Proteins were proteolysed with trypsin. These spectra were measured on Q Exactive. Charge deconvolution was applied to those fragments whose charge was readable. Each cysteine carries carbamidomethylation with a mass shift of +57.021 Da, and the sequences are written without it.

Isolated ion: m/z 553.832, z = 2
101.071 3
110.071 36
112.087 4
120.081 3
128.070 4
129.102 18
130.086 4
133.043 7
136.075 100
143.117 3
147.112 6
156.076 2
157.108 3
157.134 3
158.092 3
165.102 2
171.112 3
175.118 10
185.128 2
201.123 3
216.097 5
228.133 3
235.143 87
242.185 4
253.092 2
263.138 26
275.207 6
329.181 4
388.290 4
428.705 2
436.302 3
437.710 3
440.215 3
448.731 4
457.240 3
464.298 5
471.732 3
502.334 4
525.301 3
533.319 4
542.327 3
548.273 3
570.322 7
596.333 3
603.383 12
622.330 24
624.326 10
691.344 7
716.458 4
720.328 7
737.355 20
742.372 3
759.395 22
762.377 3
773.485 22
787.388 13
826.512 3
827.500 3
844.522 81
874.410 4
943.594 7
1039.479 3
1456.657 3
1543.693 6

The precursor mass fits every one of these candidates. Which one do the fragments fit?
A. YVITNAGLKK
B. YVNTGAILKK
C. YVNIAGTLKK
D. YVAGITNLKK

Result: D, YVAGITNLKK.

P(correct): 0.99
Peaks accounted for:
129.102,y1-H2O
130.086,y1-NH3
136.075,immonium Y
143.117,int VA-CO
147.112,y1
171.112,int VA
216.097,int TN
228.133,int NL
235.143,a2
242.185,int LK
263.138,b2
275.207,y2
329.181,int ITN
388.290,y3
502.334,y4
603.383,y5
716.458,y6
773.485,y7
826.512,y8-H2O
827.500,y8-NH3
844.522,y8
943.594,y9